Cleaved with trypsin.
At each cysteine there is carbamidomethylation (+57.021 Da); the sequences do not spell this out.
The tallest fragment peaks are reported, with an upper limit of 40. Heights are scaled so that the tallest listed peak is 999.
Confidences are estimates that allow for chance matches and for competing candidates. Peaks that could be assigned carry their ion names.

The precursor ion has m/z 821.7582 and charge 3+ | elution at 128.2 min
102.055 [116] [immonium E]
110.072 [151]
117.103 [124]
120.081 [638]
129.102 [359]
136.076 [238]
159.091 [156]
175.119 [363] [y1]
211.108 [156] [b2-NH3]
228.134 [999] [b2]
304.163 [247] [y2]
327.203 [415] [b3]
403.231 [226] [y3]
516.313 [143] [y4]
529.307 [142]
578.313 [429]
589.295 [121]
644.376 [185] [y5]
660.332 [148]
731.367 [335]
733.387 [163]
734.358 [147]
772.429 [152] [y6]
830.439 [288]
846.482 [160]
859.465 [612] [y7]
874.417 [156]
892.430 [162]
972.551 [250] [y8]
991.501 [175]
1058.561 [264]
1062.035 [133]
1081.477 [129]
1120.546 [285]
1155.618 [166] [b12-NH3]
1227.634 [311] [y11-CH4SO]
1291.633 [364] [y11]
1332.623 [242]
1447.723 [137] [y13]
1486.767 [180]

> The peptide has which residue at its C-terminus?
The residue is arginine (R).

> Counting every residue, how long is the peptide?
A total of 23 residues.

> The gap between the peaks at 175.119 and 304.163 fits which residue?
Subtraction gives 129.044, which matches the residue mass of glutamate (E) (129.043).

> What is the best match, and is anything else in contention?
VQVLTAGSLM(+15.99)GVGDM(+15.99)ISQQLVER [near certain]